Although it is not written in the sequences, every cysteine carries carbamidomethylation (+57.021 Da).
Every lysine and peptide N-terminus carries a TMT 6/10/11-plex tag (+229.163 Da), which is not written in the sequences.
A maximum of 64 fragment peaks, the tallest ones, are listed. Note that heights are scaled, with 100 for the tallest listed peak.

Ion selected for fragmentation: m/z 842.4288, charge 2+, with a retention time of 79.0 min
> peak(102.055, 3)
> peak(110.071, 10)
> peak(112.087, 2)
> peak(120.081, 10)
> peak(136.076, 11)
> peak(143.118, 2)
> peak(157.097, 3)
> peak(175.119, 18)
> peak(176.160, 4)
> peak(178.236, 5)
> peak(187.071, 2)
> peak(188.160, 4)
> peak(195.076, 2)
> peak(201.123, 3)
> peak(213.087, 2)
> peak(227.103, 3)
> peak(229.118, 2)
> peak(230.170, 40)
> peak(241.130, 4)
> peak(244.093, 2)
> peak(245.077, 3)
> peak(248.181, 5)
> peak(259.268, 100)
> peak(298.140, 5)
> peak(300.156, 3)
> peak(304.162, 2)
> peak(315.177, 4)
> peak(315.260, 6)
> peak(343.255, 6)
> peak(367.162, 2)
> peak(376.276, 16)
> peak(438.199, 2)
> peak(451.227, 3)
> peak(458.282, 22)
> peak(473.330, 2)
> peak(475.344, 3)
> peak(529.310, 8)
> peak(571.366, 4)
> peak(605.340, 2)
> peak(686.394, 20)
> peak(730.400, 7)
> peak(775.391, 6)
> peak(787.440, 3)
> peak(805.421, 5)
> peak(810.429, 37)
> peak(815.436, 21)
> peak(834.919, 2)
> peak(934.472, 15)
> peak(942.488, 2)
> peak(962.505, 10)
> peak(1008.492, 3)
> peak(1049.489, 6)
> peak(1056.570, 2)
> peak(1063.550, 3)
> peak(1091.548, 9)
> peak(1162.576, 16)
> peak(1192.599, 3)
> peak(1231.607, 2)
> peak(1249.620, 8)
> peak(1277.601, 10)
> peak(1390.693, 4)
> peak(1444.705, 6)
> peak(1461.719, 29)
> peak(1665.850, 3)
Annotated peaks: 102.055 = E immonium, 112.087 = R-NH3 immonium, 120.081 = F immonium, 175.119 = y1, 230.170 = cleaved tag, 315.260 = a1, 343.255 = b1, 458.282 = b2, 529.310 = y5-CH4SO, 571.366 = b3, 686.394 = b4, 787.440 = a5, 805.421 = y7-CH4SO, 810.429 = precursor-CH4SO 2+, 815.436 = b5, 962.505 = b6, 1049.489 = y9-CH4SO, 1063.550 = a7, 1091.548 = b7, 1162.576 = y10-CH4SO, 1192.599 = b8, 1231.607 = b9-H2O, 1249.620 = b9, 1277.601 = y11-CH4SO
Top candidate: LDIDEFETGLM(+15.99)R
Conf.: 99%
Chemical formula: C70[13C]4H119N16[15N]O25S; Calculated monoisotopic mass: 1682.8388 Da; Precursor error: +2.5 ppm; Explained intensity: 48%; Bonds covered: 10 of 11; From protein: Uncharacterized lipoprotein YerH (yerH, O34629); Neutral mass: 1682.843 Da; Order taken from the database: L10-M11

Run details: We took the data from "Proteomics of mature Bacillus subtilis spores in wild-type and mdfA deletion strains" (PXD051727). The biological material was derived from Bacillus subtilis PY79. The sample: strain: PY79; material: mature spores; extract: high pH reversed-phase peptide fraction; fraction: 2. Digestion protease: trypsin. Data were collected on Orbitrap Fusion.